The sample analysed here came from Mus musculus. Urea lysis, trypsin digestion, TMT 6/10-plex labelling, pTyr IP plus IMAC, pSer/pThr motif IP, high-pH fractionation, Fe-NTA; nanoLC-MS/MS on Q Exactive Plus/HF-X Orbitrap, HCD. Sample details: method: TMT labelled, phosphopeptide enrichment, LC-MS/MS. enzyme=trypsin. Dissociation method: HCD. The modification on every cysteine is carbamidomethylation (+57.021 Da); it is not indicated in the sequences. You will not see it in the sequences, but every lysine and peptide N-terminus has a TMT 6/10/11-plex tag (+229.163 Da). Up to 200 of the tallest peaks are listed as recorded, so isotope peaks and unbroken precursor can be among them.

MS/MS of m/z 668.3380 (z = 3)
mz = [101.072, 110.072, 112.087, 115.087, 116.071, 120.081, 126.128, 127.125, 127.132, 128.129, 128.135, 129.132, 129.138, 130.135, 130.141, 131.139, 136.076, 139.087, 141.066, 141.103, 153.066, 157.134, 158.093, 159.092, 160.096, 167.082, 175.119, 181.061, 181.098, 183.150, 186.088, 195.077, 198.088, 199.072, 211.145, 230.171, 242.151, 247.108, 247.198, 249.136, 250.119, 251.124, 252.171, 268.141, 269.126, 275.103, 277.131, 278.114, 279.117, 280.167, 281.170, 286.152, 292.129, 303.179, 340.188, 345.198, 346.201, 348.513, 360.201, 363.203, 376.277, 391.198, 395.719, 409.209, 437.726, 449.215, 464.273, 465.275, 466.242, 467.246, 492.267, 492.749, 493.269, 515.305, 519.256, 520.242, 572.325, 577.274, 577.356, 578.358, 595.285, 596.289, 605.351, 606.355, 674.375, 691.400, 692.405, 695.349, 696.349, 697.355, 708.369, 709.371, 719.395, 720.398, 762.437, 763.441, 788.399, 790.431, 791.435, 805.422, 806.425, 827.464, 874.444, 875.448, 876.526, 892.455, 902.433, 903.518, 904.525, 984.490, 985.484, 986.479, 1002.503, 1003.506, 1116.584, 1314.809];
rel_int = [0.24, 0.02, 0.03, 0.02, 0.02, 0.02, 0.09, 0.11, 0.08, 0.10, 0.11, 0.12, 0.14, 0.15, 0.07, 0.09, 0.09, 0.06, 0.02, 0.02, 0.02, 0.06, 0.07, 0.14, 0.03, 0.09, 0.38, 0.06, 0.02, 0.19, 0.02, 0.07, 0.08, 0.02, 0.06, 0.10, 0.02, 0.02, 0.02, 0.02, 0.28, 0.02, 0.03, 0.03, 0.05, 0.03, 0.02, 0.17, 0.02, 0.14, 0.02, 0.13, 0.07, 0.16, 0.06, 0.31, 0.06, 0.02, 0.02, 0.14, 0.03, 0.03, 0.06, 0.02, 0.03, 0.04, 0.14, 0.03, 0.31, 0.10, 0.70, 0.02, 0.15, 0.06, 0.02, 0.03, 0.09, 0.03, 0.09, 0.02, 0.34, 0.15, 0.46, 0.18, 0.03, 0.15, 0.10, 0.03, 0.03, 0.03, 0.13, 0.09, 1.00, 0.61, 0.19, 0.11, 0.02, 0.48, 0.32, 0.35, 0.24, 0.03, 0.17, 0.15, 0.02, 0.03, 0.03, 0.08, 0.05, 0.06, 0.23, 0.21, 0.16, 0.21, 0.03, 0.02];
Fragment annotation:
y1 +R: 175.119
y2 +Q: 303.179
y3 +Y: 466.242
y4 +E: 595.285
y5 +I: 708.369
y6 +P: 805.422
b1 +D: 345.198
b2 +F: 492.267
b3 +L: 605.351
b4 +N: 719.395
b5 +A: 790.431
b6 +L: 903.518
y1-17: 158.093
y2-17: 286.152
y3-17: 449.215
y4-18: 577.274
y6-17: 788.399
y7-98: 874.444
y7-98^2+: 437.726
y8-98: 1002.503
a2: 464.273
a3: 577.356
a4: 691.400
a5: 762.437
internal PI-28: 183.150
internal NA: 186.088
internal PI: 211.145
internal LQ: 242.151
internal YQ: 292.129
internal PIE: 340.188
imm Q: 101.072
imm R-17: 112.087
imm F: 120.081
imm Y: 136.076
intact tag: 230.171
reporter: 126.128
reporter: 127.125
reporter: 127.132
reporter: 128.129
reporter: 128.135
reporter: 129.132
reporter: 129.138
reporter: 130.135
reporter: 130.141
reporter: 131.139
b1 isotope: 346.201
a2 isotope: 465.275
y3 isotope: 467.246
b2 isotope: 493.269
a3 isotope: 578.358
y4 isotope: 596.289
b3 isotope: 606.355
a4 isotope: 692.405
y5 isotope: 709.371
b4 isotope: 720.398
a5 isotope: 763.441
b5 isotope: 791.435
y6 isotope: 806.425
y7-98 isotope: 875.448
b6 isotope: 904.525
Proposed peptide: DFLNALQS(+79.97)PIEYQR
How sure: 99%
Alternatives: none close
Precursor mass error: +7.9 ppm
Bonds covered: 12 of 13
Precursor neutral mass: 2001.992 Da
Order not shown by the fragments: Q7-S8